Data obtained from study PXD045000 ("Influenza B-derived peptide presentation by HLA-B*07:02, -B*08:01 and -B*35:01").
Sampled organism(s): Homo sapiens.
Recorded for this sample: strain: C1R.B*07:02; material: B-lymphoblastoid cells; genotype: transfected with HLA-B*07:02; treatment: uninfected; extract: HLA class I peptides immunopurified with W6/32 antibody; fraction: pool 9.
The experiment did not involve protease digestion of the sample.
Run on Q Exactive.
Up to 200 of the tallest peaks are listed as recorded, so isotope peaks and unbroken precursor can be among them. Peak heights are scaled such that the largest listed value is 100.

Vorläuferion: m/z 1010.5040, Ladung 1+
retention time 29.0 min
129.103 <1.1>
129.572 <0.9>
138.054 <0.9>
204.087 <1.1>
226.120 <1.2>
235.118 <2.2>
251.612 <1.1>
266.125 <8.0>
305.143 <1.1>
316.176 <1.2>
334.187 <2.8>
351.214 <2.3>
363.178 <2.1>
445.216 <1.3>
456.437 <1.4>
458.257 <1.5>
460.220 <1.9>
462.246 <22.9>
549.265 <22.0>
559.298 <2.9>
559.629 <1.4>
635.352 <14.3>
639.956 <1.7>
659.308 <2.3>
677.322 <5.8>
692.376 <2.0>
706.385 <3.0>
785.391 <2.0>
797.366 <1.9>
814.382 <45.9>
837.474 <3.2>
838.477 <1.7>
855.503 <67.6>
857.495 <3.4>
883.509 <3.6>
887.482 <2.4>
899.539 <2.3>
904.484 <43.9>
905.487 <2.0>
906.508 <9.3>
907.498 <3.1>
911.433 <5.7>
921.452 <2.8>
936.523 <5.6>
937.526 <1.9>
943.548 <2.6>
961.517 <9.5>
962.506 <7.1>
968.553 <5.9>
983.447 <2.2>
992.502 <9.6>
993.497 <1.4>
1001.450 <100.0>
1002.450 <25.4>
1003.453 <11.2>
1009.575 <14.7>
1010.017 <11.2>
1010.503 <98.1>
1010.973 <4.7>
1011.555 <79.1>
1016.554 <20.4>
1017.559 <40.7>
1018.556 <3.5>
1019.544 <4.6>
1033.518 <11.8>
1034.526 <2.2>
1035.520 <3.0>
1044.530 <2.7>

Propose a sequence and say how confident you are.
VPHQPFSQA 99%

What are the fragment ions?
y_3 = 305.143; b_3 = 334.187; int(PHQ) = 363.178; b_4-NH3 = 445.216; int(QPFS) = 460.220; b_4 = 462.246; y_5 = 549.265; b_5 = 559.298; y_6-H2O = 659.308; y_6 = 677.322; y_7 = 814.382; y_8 = 911.433; b_8 = 921.452; p-H2O = 992.502; p-H2O isotope = 993.497; p = 1010.503

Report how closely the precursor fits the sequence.
Theoretical m/z 1010.5054; mass error -1.4 ppm.

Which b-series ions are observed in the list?
b3, b4, b5 and b8.